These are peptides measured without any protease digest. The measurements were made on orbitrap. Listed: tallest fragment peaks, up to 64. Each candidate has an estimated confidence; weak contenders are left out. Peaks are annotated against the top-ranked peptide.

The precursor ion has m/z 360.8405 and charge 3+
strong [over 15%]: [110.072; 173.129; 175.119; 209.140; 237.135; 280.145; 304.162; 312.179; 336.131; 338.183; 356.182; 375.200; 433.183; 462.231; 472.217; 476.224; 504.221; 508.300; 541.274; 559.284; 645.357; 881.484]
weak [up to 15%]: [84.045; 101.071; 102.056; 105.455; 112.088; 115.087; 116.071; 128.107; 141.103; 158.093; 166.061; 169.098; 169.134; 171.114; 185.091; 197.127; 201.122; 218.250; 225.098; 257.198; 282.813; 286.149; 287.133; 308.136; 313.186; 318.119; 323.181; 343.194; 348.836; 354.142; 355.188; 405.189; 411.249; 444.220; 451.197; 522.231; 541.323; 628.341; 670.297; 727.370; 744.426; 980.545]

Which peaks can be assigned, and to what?
y1 +R = 175.119; y2 +E = 304.162; y3 +A = 375.200; y4 +S = 462.231; y5 +P = 559.284; y5 2+ = 280.145; y7 +PA = 727.370; b3 +ESH = 354.142; b4 +P = 451.197; b5 +A = 522.231; y1-NH3 = 158.093; y2-H2O = 286.149; y2-NH3 = 287.133; y4-H2O = 444.220; y5-H2O = 541.274; y7-H2O 2+ = 355.188; b3-H2O = 336.131; b4-H2O = 433.183; b5-H2O = 504.221; a1 = 102.056; int. PA-CO = 141.103; int. PA = 169.098; int. PS = 185.091; int. SH = 225.098; imm E-H2O = 84.045; imm H = 110.072; imm R-NH3 = 112.088

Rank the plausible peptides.
ESHPAPSAER
Estimated probability: 99%
Probably mixed in: TVHVHPVHR (3+, m/z 361.21): b2 = 201.122; y2 = 312.179; b3 = 338.183; y3 = 411.249; y4 = 508.300; y5 = 645.357; y6 = 744.426; y7 = 881.484